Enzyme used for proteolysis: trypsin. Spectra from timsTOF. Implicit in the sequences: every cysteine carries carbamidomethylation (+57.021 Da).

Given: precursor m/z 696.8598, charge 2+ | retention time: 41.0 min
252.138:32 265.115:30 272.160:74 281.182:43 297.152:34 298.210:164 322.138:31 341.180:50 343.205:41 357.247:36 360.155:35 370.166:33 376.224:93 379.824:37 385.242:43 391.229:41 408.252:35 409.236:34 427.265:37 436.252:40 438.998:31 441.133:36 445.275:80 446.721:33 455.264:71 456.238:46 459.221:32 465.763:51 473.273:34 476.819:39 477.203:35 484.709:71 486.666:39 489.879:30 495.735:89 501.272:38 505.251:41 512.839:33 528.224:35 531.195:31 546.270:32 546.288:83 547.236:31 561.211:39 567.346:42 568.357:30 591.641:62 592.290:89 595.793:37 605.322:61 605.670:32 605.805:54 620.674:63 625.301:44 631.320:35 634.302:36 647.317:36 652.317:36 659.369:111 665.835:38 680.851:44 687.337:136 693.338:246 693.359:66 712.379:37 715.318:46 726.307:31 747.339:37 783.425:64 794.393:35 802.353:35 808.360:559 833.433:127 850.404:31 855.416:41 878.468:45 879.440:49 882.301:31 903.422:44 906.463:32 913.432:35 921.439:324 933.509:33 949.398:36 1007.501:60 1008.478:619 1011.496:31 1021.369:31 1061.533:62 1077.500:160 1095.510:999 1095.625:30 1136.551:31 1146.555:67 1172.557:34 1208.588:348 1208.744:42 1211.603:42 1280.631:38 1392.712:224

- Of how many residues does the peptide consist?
  The peptide has 13 residues.

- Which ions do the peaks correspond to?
  505.25 = y4; 592.29 = y5; 693.34 = y6; 808.36 = y7; 921.44 = y8; 1008.48 = y9; 1095.51 = y10; 1208.59 = y11; 298.21 = b3; 385.24 = b4; 495.74 = y9-H2O++; 1077.50 = y10-H2O; 595.79 = y11-H2O++; 631.32 = y12-H2O++; 567.35 = b6-H2O; 783.43 = b8-H2O; 357.25 = a4; 1392.71 = precursor; 272.16 = internal-ALS

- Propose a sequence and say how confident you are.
  LALSSLDTSEQTK (prob. 99%)

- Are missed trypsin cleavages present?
  No missed sites.